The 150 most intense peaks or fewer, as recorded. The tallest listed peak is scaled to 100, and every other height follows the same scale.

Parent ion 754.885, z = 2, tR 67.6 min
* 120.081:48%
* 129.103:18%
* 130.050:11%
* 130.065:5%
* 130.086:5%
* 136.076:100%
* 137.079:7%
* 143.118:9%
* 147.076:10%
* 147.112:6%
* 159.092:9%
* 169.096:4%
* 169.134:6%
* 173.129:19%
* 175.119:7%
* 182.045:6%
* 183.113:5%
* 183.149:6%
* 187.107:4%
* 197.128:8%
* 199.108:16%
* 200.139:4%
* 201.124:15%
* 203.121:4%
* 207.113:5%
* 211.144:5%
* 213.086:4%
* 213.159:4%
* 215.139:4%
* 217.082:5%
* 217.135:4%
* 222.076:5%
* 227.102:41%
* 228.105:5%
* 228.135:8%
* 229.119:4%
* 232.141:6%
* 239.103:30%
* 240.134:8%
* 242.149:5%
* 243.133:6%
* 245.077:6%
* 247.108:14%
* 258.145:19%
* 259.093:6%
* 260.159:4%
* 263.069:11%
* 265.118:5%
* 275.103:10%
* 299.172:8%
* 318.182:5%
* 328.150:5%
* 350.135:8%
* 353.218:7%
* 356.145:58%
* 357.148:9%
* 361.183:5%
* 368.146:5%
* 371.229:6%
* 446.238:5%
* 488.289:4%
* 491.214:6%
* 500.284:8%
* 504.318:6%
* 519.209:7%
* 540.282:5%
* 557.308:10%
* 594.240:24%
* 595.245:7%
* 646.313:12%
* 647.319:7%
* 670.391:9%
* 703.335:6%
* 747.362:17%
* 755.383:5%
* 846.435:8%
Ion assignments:
- 120.081: imm. F
- 136.076: imm. Y
- 137.079: imm. Y iso1
- 169.134: int VP-CO
- 173.129: a2
- 183.113: b2-H2O
- 197.128: int VP
- 199.108: int PE-CO
- 200.139: int QV-CO
- 201.124: b2
- 227.102: int PE
- 228.105: int PE iso1
- 228.135: int QV
- 239.103: y2
- 240.134: b3-H2O
- 242.149: int IQ
- 258.145: b3
- 259.093: int EE
- 299.172: int GIQ
- 318.182: int GLF
- 350.135: y3-H2O
- 353.218: b4-H2O
- 356.145: int PEE
- 357.148: int PEE iso1
- 368.146: y3
- 371.229: b4
- 446.238: int FGIQ
- 500.284: b5-H2O
- 519.209: int PEEY
- 557.308: b6-H2O
- 594.240: y5
- 595.245: y5 iso1
- 670.391: b7-H2O
Sequence: SLGLFGIQVPEEYG
ID confidence: 0.90
Modifications: none | Elemental formula: C70H105N15O22 | Monoisotopic mass: 1507.7559 Da | Matched intensity: 64% | Bond coverage: 6 of 13 | Protein: Complex I assembly factor ACAD9, mitochondrial (Acad9, Q8JZN5) | Protein's organism: Mus musculus | Precursor neutral mass: 1507.755 Da | Order taken from the database: S1-L2, F5-V9, P10-E11, Y13-G14

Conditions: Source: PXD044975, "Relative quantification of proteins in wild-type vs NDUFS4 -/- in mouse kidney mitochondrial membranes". The sample under study is from Mus musculus. Sample conditions: material: kidney mitochondrial membranes; genotype: wild type; health: healthy; time: age 4-5 weeks. Proteins were digested with trypsin. Instrument and fragmentation method: Q Exactive HF, HCD.